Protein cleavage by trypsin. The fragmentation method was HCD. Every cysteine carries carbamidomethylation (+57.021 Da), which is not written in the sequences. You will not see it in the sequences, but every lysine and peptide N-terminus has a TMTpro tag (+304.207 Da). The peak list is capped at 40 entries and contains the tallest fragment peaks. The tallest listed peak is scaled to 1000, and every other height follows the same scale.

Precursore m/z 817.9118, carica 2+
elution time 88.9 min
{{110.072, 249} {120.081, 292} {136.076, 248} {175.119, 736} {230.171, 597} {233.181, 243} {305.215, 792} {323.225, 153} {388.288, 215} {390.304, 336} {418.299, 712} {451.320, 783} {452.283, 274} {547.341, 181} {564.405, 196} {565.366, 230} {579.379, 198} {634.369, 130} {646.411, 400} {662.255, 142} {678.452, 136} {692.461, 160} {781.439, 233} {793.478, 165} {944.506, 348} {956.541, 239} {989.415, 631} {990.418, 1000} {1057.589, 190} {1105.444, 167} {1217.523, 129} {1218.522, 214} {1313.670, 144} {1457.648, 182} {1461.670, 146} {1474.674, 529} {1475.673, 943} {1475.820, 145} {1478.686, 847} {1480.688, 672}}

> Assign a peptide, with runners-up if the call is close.
  LLDFYNCTER (confidence 99%)

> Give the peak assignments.
immonium F: 120.081
immonium Y: 136.076
y1: 175.119
whole tag: 305.215
a1: 390.304
b1: 418.299
b3: 646.411
y5-NH3: 662.255
b4: 793.478
b5: 956.541
y7: 989.415
y9: 1217.523

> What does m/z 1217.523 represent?
The signal at m/z 1217.523 is annotated y9: the last 9 residues (LDFYNCTER), charge 1+.